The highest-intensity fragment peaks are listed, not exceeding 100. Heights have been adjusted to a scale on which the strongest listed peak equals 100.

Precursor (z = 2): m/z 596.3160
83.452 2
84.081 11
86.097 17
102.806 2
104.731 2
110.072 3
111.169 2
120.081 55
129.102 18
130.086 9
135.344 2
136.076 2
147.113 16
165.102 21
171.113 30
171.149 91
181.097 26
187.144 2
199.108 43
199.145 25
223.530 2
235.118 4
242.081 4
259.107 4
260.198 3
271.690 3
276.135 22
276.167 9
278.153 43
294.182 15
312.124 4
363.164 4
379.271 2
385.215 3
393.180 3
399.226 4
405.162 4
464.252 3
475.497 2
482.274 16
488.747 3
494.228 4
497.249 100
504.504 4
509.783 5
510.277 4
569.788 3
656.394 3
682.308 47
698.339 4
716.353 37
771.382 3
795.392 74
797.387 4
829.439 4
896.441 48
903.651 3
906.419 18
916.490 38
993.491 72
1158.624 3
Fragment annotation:
* 147.113 = y1+ +K
* 278.153 = y2+ +M
* 393.180 = y3+ +D
* 494.228 = y4+ +T
* 682.308 = y6+ +ST
* 795.392 = y7+ +L
* 896.441 = y8+ +T
* 993.491 = y9+ +P
* 497.249 = y9++
* 199.145 = b2+ +VV
* 129.102 = y1-H2O+
* 130.086 = y1-NH3+
* 171.149 = a2+
* 171.113 = internal-PT-CO
* 181.097 = internal-PT-H2O
* 199.108 = internal-PT
* 399.226 = internal-PTLS
* 405.162 = internal-STTD
* 84.081 = K-NH3 immonium
* 86.097 = L/I immonium
Rank 1: VVPTLSTTDMK
Conf.: 90%
Lower-ranked matches: none in contention
Modifications: none
Formula: C51H90N12O18S
Monoisotopic mass: 1190.6217 Da
Mass error: -3.5 ppm
Cleavages seen: 8 of 10
Protein's organism: Homo sapiens
Measured neutral mass: 1190.617 Da
Order not shown by the fragments: S6-T7

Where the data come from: Biological source: Homo sapiens. Sample conditions: strain: U2OS; treatment: hydroxyurea; time: 24 h; extract: His10-SUMO-2 conjugate purification (denaturing). Proteolysis was carried out with trypsin. Fragmented using HCD.